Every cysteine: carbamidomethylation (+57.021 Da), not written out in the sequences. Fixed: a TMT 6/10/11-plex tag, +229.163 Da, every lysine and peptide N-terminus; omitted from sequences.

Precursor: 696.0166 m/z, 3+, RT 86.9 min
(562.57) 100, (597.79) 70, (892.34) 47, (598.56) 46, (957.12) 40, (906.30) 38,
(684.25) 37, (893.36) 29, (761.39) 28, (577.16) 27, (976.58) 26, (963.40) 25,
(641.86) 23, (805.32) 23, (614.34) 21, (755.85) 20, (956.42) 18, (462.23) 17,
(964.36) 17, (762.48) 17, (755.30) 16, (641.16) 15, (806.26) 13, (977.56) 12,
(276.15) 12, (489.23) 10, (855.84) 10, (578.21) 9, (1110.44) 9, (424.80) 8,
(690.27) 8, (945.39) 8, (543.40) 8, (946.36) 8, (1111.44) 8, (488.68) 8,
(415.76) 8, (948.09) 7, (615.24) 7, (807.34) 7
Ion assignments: 276.15 -> y2; 462.23 -> y4; 577.16 -> y5; 690.27 -> y6; 805.32 -> y7; 892.34 -> y8; 963.40 -> y9; 1110.44 -> y10; 543.40 -> b3; 614.34 -> b4; 761.39 -> b5; 424.80 -> b6++; 976.58 -> b7; 488.68 -> b7++; 562.57 -> b8++; 597.79 -> b9++; 641.16 -> b10++; 755.85 -> b12++; 906.30 -> b15++; 956.42 -> b16++; 945.39 -> y9-H2O; 855.84 -> y16-NH3++ or y16-H2O++; 578.21 -> y5 13C; 615.24 -> b4 13C; 762.48 -> b5 13C; 806.26 -> y7 13C; 893.36 -> y8 13C; 964.36 -> y9 13C; 977.56 -> b7 13C; 1111.44 -> y10 13C
Candidates:
  ELAAFSQFASDLDDATR	99%
Mods: only the fixed ones
Chemical formula: C88[13C]4H141N22[15N]O32
Share of listed intensity explained: 77%
Bonds covered: 13 of 16
Organism: Escherichia coli
Order not fixed by the main ion series: E1-A3, D14-A15

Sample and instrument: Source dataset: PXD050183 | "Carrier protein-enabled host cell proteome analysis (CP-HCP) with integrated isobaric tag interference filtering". Taxonomy: Escherichia coli. The proteins had been digested by trypsin. The fragmentation method was CID, and the measurements were made on Orbitrap Fusion. Fragment tolerance: 0.5 m/z.